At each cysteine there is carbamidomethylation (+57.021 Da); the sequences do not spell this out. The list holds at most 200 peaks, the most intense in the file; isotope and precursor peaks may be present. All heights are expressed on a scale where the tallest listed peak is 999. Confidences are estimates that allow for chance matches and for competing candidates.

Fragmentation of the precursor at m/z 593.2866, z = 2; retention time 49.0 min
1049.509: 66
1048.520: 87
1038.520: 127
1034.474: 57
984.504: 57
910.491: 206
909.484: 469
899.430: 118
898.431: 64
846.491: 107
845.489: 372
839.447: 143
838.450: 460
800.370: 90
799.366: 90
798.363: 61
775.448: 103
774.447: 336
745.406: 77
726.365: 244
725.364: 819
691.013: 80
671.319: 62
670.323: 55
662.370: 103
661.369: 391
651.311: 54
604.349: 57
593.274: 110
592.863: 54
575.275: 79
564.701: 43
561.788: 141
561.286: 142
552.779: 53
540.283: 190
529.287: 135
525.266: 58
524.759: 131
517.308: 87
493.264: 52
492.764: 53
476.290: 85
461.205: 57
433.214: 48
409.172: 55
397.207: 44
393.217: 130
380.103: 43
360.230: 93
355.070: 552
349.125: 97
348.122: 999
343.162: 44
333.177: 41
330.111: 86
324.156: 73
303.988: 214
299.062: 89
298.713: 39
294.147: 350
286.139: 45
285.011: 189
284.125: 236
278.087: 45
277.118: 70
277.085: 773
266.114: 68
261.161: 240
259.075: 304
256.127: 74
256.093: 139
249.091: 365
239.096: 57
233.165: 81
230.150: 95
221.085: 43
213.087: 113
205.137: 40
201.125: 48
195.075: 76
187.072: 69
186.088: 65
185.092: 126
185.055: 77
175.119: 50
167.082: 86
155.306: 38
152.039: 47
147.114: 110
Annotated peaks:
- 147.114: y1 +K
- 294.147: y2 +M[Oxidation]
- 393.217: y3 +V
- 540.283: y4 +F
- 725.364: y6 +GQ
- 838.450: y7 +L
- 909.484: y8 +A
- 1038.520: y9 +E
- 277.085: b2 +M[Oxidation]E
- 348.122: b3 +A
- 461.205: b4 +L
- 230.150: y2-CH4SO
- 277.118: y2-NH3
- 651.311: y5-NH3
- 661.369: y6-CH4SO
- 774.447: y7-CH4SO
- 845.489: y8-CH4SO
- 213.087: b2-CH4SO
- 259.075: b2-H2O
- 284.125: b3-CH4SO
- 330.111: b3-H2O
- 397.207: b4-CH4SO
- 249.091: a2
- 561.286: precursor-CH4SO^2
- 186.088: int GQ
- 278.087: b2 13C
- 349.125: b3 13C
- 561.788: precursor-CH4SO^2 13C
- 662.370: y6-CH4SO 13C
- 726.365: y6 13C
- 775.448: y7-CH4SO 13C
- 839.447: y7 13C
- 846.491: y8-CH4SO 13C
- 910.491: y8 13C
Suggested sequence: M[Oxidation]EALGQFVM[Oxidation]K (confidence 99%)
Mods: oxidation on M1 and oxidation on M9
Chemical formula: C51H84N12O16S2
Calculated mass: 1184.5570 Da
Precursor error: +1.4 ppm
Matched intensity: 63%
Bonds covered: 8 of 9
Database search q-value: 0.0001
Source protein: Guanine nucleotide-binding protein subunit beta-5b (gnb5b, Q6PBY0)
Residues: 87-96
Species: Danio rerio

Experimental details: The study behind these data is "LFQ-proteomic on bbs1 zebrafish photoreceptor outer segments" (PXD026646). Derived from Danio rerio. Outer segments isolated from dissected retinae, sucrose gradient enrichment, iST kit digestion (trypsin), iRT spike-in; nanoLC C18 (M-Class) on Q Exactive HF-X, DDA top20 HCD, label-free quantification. The sample: material: photoreceptor outer segments (retina); genotype: bbs1 knockout; time: adult, 5 months; extract: sucrose gradient enriched outer segments. Protein cleavage by trypsin. Fragmentation | HCD.